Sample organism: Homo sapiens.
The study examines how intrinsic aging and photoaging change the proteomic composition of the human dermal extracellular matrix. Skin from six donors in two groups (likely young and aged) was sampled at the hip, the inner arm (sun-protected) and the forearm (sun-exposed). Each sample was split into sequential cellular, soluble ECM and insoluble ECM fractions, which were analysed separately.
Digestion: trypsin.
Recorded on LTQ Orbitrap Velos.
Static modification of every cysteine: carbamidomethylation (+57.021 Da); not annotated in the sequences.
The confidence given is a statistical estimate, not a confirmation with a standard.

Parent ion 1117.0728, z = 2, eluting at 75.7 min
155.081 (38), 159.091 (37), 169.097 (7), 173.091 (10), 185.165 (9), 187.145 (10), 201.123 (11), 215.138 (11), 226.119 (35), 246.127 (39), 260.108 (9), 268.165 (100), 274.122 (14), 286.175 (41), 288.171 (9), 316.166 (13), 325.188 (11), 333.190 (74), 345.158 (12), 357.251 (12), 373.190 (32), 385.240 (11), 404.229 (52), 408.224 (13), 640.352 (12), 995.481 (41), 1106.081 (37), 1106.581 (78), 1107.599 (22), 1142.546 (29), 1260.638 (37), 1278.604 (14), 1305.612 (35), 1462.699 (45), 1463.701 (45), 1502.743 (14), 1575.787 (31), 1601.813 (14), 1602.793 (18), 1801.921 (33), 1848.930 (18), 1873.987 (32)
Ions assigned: 333.19 y2 +WK, 404.23 y3 +A, 1462.70 y13, 1575.79 y14 +I, 173.09 b2 +AT, 286.18 b3 +L, 385.24 b4 +V, 995.48 b9, 1142.55 b10 +F, 1305.61 b11 +Y, 316.17 y2-NH3, 155.08 b2-H2O, 268.17 b3-H2O, 640.35 b6-H2O, 357.25 a4, 187.15 TL-CO internal, 201.12 IS internal, 215.14 TL internal, 226.12 PGA internal, 246.13 CL-CO internal, 260.11 VC internal, 274.12 CL internal, 325.19 PGAV internal, 373.19 LVC internal, 159.09 imm(W), 1463.70 y13+i
Rank 1: ATLVCLISDFYPGAVTVAWK and a sodium ion in place of a proton (+21.982 Da), position not fixed by the fragments
Certainty: fairly high
Neutral mass: 2232.131 Da